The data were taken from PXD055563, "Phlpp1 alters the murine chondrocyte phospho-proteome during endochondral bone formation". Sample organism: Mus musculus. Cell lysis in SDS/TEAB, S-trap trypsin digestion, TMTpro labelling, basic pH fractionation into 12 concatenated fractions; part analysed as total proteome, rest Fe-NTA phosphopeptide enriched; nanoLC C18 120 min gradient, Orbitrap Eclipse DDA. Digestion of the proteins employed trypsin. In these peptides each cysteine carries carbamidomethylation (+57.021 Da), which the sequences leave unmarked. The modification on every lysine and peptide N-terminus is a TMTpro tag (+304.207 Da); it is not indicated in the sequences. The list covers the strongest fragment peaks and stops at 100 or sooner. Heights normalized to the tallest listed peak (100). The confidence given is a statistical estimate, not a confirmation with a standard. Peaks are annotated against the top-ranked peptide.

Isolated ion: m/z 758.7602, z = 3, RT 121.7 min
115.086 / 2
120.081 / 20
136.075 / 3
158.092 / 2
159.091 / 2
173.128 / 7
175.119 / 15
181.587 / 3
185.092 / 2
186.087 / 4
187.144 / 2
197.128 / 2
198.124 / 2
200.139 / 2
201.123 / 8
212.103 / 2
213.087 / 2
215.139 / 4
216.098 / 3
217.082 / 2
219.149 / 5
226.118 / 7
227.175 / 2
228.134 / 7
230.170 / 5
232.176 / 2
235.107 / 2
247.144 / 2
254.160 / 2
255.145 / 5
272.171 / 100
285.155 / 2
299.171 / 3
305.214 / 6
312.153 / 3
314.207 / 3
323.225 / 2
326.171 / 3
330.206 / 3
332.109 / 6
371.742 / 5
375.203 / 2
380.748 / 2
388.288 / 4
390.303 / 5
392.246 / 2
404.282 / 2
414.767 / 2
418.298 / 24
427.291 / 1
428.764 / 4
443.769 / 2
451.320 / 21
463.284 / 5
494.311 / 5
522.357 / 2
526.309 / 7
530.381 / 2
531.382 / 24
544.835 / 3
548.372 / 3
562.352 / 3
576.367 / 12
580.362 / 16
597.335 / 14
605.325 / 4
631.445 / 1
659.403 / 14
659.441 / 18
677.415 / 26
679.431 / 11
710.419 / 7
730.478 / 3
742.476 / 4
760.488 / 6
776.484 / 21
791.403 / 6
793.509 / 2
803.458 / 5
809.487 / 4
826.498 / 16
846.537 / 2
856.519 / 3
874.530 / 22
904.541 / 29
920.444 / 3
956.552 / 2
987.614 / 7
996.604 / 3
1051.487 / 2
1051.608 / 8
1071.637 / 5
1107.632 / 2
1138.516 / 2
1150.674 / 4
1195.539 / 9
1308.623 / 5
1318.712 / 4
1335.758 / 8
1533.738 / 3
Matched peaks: 175.119 -> y1 +R; 272.171 -> y2 +P; 597.335 -> y5 +PLD; 299.171 -> y5++; 710.419 -> y6 +I; 809.487 -> y7 +V; 956.552 -> y8 +F; 418.298 -> b1 +I; 531.382 -> b2 +L; 659.441 -> b3 +Q; 760.488 -> b4 +T; 874.530 -> b5 +N; 987.614 -> b6 +I; 1318.712 -> b9 +TDD; 158.092 -> y1-NH3; 254.160 -> y2-H2O; 255.145 -> y2-NH3; 742.476 -> b4-H2O; 856.519 -> b5-H2O; 1071.637 -> b7-NH3; 390.303 -> a1; 631.445 -> a3; 846.537 -> a5; 185.092 -> internal DP-CO; 187.144 -> internal IT-CO; 197.128 -> internal IT-H2O; 200.139 -> internal NI-CO; 213.087 -> internal DP; 215.139 -> internal IT; 216.098 -> internal TN; 217.082 -> internal TD; 219.149 -> internal FV-CO; 228.134 -> internal NI; 247.144 -> internal FV; 326.171 -> internal PLD; 332.109 -> internal TDD; 120.081 -> imm F; 305.214 -> whole tag
Best hit: ILQTNITDDFVIPLDPR
Estimated confidence: very strong, 99%
Mass error: -0.2 ppm
Share of listed intensity explained: 50%
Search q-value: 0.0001
Source protein: Midasin (Mdn1, A2ANY6)
Species: Mus musculus
Precursor neutral mass: 2273.259 Da
Residues whose order the peaks leave open: T7-D9, P13-D15
Probable second peptide in the scan: SALTVQFVQGIFVEK, 3+, precursor 758.78. Ions: 451.320 -> y1; 463.284 -> b2; 576.367 -> b3; 580.362 -> y2; 677.415 -> b4; 679.431 -> y3; 776.484 -> b5; 826.498 -> y4; 904.541 -> b6; 996.604 -> y6; 1051.608 -> b7; 1150.674 -> b8; 1335.758 -> b10